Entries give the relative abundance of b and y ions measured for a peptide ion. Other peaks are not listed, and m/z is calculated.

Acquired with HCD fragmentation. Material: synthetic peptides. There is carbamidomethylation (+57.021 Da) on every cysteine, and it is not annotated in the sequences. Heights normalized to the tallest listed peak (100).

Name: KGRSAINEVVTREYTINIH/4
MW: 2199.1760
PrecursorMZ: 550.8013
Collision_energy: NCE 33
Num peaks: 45
156.077 100 y1
186.124 1 b2
248.648 1 y4++
250.651 3 b5++
269.161 10 y2
307.193 7 b6++
352.205 1 b10+++
364.214 5 b7++
380.703 1 y6++
383.204 6 y3
415.891 1 y10+++
428.735 12 b8++
478.270 5 b9++
480.935 1 b13+++
496.288 2 y4
500.294 5 b5
523.275 2 y8++
527.804 1 b10++
529.942 1 y13+++
535.290 1 b14+++
568.972 2 b15+++
573.799 8 y9++
578.328 1 b11++
597.336 3 y5
613.378 5 b6
623.333 22 y10++
644.681 1 b17+++
656.378 1 b12++
672.867 9 y11++
682.376 1 b18+++
691.368 4 y18+++
720.900 1 b13++
727.421 3 b7
737.388 5 y12++
760.399 1 y6
794.410 4 y13++
802.431 1 b14++
852.955 3 b15++
856.464 3 b8
889.441 1 y7
909.497 2 b16++
955.532 1 b9
966.518 7 b17++
1045.542 1 y8
1146.590 1 y9

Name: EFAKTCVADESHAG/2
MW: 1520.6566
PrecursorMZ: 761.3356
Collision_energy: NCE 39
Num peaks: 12
147.076 15 y2
277.118 55 b2
284.135 100 y3
348.155 14 b3
371.167 34 y4
500.210 19 y5
577.298 15 b5
615.237 11 y6
686.274 22 y7
785.342 20 y8
945.373 17 y9
1046.421 24 y10

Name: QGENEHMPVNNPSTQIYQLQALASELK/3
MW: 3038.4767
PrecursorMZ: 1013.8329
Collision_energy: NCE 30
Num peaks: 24
147.113 12 y1
260.197 21 y2
315.130 4 b3
389.239 5 y3
476.271 35 y4
547.309 46 y5
568.743 10 b10++
625.765 18 b11++
660.393 31 y6
695.274 17 b6
731.430 43 y7
768.331 5 b14++
826.315 49 b7
832.360 9 b15++
859.488 52 y8
888.902 3 b16++
972.572 61 y9
1022.436 10 b9
1100.631 40 y10
1136.479 10 b10
1250.522 26 b11
1263.694 100 y11
1376.778 23 y12
1504.837 9 y13

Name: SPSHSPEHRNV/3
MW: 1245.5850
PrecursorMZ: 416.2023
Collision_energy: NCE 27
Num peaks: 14
185.092 33 b2
263.148 23 y4++
376.196 31 y6++
388.230 16 y3
409.183 17 b4
419.712 26 y7++
488.241 55 y8++
525.289 52 y4
531.757 100 y9++
580.284 41 y10++
654.332 8 y5
722.310 5 b7
751.385 72 y6
838.417 48 y7

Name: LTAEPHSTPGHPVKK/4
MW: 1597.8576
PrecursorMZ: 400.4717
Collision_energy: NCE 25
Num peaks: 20
147.113 8 y1
215.139 20 b2
236.168 13 y4++
275.208 4 y2
304.698 3 y5++
363.205 7 y10+++
374.276 2 y3
381.735 8 y7++
395.556 86 y11+++
438.570 7 y12+++
462.249 64 y13+++
471.329 32 y4
475.775 8 y9++
495.932 100 y14+++
544.304 14 y10++
592.830 71 y11++
657.352 13 y12++
692.870 7 y13++
762.462 7 y7
950.542 6 y9